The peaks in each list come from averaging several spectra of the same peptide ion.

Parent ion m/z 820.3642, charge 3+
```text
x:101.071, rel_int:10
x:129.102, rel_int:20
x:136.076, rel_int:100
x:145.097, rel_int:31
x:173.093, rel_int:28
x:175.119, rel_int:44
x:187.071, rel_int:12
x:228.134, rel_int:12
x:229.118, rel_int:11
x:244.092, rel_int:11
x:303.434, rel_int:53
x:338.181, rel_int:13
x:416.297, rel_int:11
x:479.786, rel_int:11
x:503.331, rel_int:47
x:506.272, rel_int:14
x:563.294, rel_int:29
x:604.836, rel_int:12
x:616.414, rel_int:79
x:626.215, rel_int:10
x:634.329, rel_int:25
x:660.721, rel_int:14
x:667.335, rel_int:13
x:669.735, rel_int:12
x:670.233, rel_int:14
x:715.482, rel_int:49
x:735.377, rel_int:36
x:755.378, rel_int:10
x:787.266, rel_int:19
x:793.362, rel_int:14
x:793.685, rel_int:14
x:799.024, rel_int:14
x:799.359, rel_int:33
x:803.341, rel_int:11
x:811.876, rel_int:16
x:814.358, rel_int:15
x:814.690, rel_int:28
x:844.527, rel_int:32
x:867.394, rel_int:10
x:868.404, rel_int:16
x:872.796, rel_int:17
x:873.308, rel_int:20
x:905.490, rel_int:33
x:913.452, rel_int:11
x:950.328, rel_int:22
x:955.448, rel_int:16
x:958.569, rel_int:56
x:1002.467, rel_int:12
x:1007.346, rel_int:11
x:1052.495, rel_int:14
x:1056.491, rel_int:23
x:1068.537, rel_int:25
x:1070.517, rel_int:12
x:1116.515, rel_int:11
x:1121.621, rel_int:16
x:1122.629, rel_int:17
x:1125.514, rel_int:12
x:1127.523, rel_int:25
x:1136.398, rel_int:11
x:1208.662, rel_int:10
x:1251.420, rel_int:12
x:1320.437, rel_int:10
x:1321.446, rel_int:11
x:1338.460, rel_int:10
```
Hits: {"M(ox)DGHTDNYGEDSYNEVLSLKR": 0.99}
Formula: C102H155N29O40S | Calculated mass: 2458.0707 Da | Matched intensity: 60% | Order taken from the database: M1-G3, H4-N7, L19-K20
Fragment assignments:
136.076,imm Y
175.119,y1
187.071,internal GE
229.118,internal EV
244.092,internal NE
416.297,y3
479.786,y8++
503.331,y4
604.836,y10++
616.414,y5
626.215,b11++
660.721,b12-H2O++
669.735,b12++
670.233,b12++ isotope
715.482,y6
755.378,y13++
787.266,b7
799.024,precursor-CH4SO+++
799.359,precursor-CH4SO+++ isotope
814.358,precursor-H2O+++
814.690,precursor-NH3+++
844.527,y7
872.796,b15++
873.308,b15++ isotope
950.328,b8
958.569,y8
1007.346,b9
1070.517,y18++
1121.621,y9
1122.629,y9 isotope
1136.398,b10
1208.662,y10
1251.420,b11
1320.437,b12-H2O
1321.446,b12-NH3
1338.460,b12

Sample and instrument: The origin of the sample is Escherichia coli. The experiment used HCD for fragmentation.